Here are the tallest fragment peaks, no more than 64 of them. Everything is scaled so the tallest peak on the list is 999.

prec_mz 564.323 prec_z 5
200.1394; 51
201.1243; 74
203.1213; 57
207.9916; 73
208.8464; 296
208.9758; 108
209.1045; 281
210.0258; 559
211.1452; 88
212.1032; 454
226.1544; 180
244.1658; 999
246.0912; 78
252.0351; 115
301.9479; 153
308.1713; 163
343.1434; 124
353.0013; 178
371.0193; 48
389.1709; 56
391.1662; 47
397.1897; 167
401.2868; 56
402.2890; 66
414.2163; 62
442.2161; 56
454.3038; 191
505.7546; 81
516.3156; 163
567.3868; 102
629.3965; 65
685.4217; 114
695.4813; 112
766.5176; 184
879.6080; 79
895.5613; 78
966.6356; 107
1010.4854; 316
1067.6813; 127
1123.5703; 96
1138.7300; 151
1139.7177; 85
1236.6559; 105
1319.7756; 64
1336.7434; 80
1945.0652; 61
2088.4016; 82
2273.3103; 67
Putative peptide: AHVKGESTEALLPNMVATSLAKLPIPK via the M+2 peak
Probability: 98%
PTMs: none
Elemental formula: C126H215N33O37S
Theoretical neutral mass: 2814.5677 Da
Matched intensity: 61%
Bond coverage: 14 of 26
Measured neutral mass: 2816.579 Da (M+2 peak)
Assigned peaks: 244.1658 is y2 +PK | 454.3038 is y4 +PI | 567.3868 is y5 +L | 695.4813 is y6 +K | 766.5176 is y7 +A | 879.6080 is y8 +L | 966.6356 is y9 +S | 1067.6813 is y10 +T | 1138.7300 is y11 +A | 209.1045 is b2 +AH | 308.1713 is b3 +V | 1010.4854 is b10 | 505.7546 is b10++ | 1123.5703 is b11 +L | 1236.6559 is b12 +L | 226.1544 is y2-H2O | 397.1897 is b8-NH3++ | 200.1394 is internal-AK | 201.1243 is internal-SL | 211.1452 is internal-LP | 212.1032 is internal-PN | 246.0912 is internal-NM | 343.1434 is internal-PNM

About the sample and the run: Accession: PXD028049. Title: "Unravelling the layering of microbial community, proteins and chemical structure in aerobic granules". The protein sample was treated with trypsin for digestion. Recorded on Q Exactive HF.